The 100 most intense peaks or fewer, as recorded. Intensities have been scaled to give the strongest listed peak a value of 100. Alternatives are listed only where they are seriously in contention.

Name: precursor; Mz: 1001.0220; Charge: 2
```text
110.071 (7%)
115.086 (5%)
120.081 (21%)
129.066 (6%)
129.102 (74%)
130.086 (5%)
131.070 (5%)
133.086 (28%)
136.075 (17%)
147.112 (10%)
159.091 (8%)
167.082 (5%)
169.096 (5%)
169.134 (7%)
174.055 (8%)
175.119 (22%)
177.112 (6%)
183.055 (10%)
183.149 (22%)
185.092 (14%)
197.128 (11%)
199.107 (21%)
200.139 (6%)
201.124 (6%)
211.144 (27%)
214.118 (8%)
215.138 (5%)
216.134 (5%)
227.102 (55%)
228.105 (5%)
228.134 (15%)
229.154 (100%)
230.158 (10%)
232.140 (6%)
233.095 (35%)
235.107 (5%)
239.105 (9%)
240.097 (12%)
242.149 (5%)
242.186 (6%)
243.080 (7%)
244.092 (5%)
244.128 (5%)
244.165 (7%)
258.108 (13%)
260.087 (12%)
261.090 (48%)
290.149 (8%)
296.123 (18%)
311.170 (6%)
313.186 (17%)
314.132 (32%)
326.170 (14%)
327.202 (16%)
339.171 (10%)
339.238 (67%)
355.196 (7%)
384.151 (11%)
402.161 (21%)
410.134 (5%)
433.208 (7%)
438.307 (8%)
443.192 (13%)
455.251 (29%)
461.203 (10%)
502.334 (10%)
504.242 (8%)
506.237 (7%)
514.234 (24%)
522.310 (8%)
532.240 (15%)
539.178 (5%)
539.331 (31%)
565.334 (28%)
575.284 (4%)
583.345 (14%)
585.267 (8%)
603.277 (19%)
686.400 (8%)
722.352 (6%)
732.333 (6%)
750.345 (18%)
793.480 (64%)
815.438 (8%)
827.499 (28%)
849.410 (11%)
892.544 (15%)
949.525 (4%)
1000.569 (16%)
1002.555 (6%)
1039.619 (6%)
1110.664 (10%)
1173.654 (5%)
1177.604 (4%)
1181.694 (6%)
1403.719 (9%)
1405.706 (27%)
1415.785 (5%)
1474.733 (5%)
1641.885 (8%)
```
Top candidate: EMVPESFAAFVPLKPEPI (near certain)
Monoisotopic mass: 2000.0329 Da; Mass error: -1.7 ppm; Explained intensity: 42%; Cleavages seen: 11 of 17; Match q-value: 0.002; Measured neutral mass: 2000.029 Da; Termini: one end was not made by the enzyme; Order taken from the database: E1-M2, P4-E5, S6-F7, P12-L13, P15-E16, P17-I18
Annotation: 120.08 [F immonium]; 211.14 [y2-H2O]; 229.15 [y2]; 230.16 [y2 13C]; 233.10 [a2]; 243.08 [b2-H2O]; 261.09 [b2]; 290.15 [int(FAA)]; 296.12 [int(PES-H2O)]; 314.13 [int(PES)]; 326.17 [int(VPE)]; 339.24 [int(PLK)]; 355.20 [int(KPE)]; 438.31 [int(VPLK)]; 455.25 [y4]; 461.20 [int(PESF)]; 532.24 [int(PESFA)]; 565.33 [y5-H2O]; 583.35 [y5]; 603.28 [int(PESFAA)]; 793.48 [y7]; 892.54 [y8]; 1039.62 [y9]; 1110.66 [y10]; 1181.69 [y11]; 1415.79 [y13]; 1641.89 [y15]

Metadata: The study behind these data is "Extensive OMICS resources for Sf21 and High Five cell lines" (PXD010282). Organisms in this study: Spodoptera frugiperda and Trichoplusia ni. Sample conditions: strain: Sf21; material: cells; extract: tryptic peptides, high pH reversed-phase prefractionated; method: MaxQuant Andromeda peak list, HCD FTMS. Protease: trypsin. Multiply charged fragments may be listed at their singly charged m/z, since the data were charge-deconvoluted.